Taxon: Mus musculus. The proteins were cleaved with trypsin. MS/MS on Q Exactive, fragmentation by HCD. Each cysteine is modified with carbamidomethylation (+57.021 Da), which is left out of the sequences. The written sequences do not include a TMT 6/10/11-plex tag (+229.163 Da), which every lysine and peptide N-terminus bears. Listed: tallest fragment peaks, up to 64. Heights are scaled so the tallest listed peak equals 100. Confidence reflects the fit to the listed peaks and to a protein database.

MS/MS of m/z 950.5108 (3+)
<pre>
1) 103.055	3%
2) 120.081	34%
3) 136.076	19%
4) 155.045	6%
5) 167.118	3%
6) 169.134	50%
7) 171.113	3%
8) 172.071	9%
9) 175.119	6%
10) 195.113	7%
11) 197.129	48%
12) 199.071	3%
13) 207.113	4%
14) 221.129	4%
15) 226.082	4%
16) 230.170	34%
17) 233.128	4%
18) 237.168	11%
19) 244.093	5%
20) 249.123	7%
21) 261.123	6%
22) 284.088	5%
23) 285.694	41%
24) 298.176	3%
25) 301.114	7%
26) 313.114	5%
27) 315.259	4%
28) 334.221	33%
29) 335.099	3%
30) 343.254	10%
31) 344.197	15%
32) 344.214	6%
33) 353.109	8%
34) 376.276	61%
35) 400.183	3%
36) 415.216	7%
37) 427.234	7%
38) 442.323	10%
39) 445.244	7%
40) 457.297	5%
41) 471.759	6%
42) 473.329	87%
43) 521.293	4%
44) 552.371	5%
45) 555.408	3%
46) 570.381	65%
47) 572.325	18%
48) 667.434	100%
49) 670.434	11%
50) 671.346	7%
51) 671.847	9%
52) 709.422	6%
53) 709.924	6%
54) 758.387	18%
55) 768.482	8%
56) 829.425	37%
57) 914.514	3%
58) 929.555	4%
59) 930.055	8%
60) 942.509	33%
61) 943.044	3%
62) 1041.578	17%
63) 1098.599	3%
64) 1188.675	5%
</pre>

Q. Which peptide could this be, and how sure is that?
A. NIDGEALVGNESFYPVFTPPPK - 99%

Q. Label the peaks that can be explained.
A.
ion	m/z
y1+	376.28
y2+	473.33
y2++	237.17
y3+	570.38
y3++	285.69
y4+	667.43
y4++	334.22
y5+	768.48
b1+	344.21
b2+	457.30
b3+	572.33
b5+	758.39
b6+	829.43
b7+	942.51
b8+	1041.58
b9+	1098.60
y3-H2O+	552.37
a7+	914.51
int. PP-CO	167.12
int. PV-CO	169.13
int. GN	172.07
int. PP	195.11
int. PV	197.13
int. FT-CO	221.13
int. NE-H2O	226.08
int. YP-CO	233.13
int. NE	244.09
int. FT	249.12
int. YP	261.12
int. GNE	301.11
int. PVF	344.20
int. VGNE	400.18
int. PVFT	445.24
immonium F	120.08
immonium Y	136.08
tag ion	230.17

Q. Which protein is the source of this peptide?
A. AMP deaminase 1 (Ampd1, Q3V1D3), residues 166 to 187.